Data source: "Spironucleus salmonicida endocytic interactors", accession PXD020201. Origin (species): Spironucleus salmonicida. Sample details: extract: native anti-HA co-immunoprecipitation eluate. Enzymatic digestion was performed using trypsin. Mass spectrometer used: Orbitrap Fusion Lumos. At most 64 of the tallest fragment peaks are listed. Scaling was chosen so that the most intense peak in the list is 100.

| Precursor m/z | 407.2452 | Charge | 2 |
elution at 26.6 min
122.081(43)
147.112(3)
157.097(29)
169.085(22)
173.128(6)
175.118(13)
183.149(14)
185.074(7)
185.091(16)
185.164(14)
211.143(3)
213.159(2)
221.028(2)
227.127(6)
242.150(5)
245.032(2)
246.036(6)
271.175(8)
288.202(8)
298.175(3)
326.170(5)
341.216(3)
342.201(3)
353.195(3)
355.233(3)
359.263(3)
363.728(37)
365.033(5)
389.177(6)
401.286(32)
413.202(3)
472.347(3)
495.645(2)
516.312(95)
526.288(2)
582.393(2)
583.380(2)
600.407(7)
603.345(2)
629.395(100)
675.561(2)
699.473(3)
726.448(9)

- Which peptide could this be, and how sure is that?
  1. SPLDIIR [99%]

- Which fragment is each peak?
  a_2 = 157.097, y_1 = 175.118, internal PL-CO = 183.149, b_2 = 185.091, internal PL = 211.143, y_2-NH3 = 271.175, y_2 = 288.202, b_3 = 298.175, internal PLD = 326.170, internal LDI = 342.201, y_6++ = 363.728, y_3 = 401.286, b_4 = 413.202, y_4 = 516.312, b_5 = 526.288, y_5 = 629.395, y_6 = 726.448

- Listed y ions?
  y1, y2, y3, y4, y5 and y6.

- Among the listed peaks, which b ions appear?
  b2, b3, b4 and b5.